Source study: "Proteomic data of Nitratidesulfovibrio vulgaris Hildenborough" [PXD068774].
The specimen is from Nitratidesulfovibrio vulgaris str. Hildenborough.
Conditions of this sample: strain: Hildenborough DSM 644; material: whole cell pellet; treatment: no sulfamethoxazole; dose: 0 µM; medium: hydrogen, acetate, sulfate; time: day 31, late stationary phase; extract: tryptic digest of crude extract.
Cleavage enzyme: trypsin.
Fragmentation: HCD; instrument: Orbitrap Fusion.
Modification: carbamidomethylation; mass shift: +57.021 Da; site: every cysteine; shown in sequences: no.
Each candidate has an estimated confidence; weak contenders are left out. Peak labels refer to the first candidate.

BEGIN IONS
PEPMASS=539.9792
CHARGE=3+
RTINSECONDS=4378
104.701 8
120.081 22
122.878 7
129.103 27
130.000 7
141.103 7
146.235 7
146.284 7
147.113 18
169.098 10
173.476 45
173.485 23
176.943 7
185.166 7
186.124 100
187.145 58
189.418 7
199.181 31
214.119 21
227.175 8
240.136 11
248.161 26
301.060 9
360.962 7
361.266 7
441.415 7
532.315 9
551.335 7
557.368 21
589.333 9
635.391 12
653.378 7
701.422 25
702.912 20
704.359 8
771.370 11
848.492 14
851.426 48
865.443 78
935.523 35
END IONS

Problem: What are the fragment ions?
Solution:
  147.113 y1 +K
  248.161 y2 +T
  557.368 y5 +PVI
  701.422 y7 +GS
  848.492 y8 +F
  935.523 y9 +S
  532.315 y10^2+ +K
  653.378 y12^2+ +IE
  702.912 y13^2+ +V
  214.119 b2 +NV
  129.103 y1-H2O
  186.124 a2
  120.081 imm. F

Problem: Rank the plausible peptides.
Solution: NVVIEKSFGSPVITK (prob. 99%)

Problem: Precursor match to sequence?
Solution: Compared with the calculated m/z (539.9785), the error amounts to +1.2 ppm.

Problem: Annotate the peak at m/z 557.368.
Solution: The m/z 557.368 peak is y5, meaning the last 5 residues (PVITK), charge 1+.